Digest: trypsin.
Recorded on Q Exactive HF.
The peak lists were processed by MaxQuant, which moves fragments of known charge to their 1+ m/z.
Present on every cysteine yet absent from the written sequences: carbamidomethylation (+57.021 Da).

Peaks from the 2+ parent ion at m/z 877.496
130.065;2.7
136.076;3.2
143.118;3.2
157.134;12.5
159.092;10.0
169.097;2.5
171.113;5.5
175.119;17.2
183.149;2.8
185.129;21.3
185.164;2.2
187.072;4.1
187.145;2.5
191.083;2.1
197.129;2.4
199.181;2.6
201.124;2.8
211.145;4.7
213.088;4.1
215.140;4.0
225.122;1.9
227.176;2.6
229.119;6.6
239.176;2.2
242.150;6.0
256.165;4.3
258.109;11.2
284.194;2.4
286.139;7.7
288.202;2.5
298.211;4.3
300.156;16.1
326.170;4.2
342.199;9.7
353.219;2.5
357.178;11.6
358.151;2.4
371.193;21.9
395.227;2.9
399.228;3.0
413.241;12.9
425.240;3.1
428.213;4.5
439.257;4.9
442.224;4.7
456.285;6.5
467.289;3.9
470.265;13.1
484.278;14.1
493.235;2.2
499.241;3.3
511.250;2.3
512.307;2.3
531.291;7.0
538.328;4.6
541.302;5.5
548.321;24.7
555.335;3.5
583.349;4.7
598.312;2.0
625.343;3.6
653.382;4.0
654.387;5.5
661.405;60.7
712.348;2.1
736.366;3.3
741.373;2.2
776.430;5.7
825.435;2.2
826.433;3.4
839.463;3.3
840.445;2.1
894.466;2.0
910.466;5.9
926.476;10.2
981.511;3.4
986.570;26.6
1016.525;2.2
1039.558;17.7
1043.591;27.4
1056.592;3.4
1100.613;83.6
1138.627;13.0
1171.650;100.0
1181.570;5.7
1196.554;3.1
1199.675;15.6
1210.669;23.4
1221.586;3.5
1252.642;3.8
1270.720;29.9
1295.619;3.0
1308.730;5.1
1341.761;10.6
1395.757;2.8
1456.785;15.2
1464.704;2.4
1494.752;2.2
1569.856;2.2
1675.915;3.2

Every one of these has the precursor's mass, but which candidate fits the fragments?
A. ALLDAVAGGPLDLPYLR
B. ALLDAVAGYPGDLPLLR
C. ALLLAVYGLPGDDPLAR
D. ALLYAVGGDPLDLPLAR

Answer A: ALLDAVAGGPLDLPYLR.

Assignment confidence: 99%
Ions assigned: 175.119 (y(1)), 288.202 (y(2)), 548.321 (y(4)), 661.405 (y(5)), 776.430 (y(6)), 986.570 (y(8)), 1043.591 (y(9)), 1100.613 (y(10)), 1171.650 (y(11)), 1270.720 (y(12)), 1341.761 (y(13)), 1456.785 (y(14)), 1569.856 (y(15)), 185.129 (b(2)), 298.211 (b(3)), 413.241 (b(4)), 484.278 (b(5)), 583.349 (b(6)), 654.387 (b(7)), 531.291 (y(4)-NH3), 395.227 (b(4)-H2O), 157.134 (a(2)), 456.285 (a(5)), 143.118 (internal-AV-CO), 171.113 (internal-AV), 183.149 (internal-PL-CO), 187.072 (internal-DA), 199.181 (internal-LL-CO), 201.124 (internal-LD-CO), 211.145 (internal-PL), 227.176 (internal-LL), 229.119 (internal-LD), 242.150 (internal-AVA), 286.139 (internal-DAV), 300.156 (internal-LDA), 326.170 (internal-PLD), 357.178 (internal-DAVA), 439.257 (internal-PLDL), 136.076 (immonium Y)